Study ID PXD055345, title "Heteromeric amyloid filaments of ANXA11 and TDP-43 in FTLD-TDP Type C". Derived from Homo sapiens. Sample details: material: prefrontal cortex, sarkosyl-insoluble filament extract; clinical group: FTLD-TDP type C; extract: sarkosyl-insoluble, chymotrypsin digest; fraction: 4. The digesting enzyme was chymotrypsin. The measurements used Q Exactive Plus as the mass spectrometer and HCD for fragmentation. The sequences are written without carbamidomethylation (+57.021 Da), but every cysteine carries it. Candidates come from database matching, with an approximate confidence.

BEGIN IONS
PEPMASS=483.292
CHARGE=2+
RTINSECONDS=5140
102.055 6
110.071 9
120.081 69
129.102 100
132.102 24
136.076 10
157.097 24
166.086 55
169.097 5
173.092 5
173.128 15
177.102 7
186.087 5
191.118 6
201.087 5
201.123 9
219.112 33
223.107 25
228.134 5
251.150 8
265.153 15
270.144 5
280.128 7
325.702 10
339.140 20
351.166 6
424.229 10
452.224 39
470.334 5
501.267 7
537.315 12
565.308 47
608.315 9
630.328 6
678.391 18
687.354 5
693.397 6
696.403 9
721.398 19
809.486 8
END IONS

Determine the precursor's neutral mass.
964.569 Da, where the mass equals 2 times (m/z − 1.00728).

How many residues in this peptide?
Residues: 9.

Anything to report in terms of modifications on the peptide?
Nope.

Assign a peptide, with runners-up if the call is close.
GVISNHLIL
Confidence: firm

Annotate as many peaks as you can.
{"a_2": 129.102, "int(ISNH)": 452.224, "b_2": 157.097, "y_1": 132.102, "int(SNH)": 339.140, "b_7": 721.398, "y_6-H2O": 678.391, "Imm-H": 110.071, "y_6": 696.403, "b_6": 608.315, "y_7": 809.486}

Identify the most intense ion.
The peak at m/z 129.102 is a_2: the first 2 residues (GV), charge 1+, minus CO.

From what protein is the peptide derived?
Matrin-3 (MATR3, P43243), residues 423 to 431.

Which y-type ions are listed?
y1, y6 and y7.

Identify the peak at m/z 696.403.
m/z 696.403: y_6, the last 6 residues (SNHLIL), charge 1+.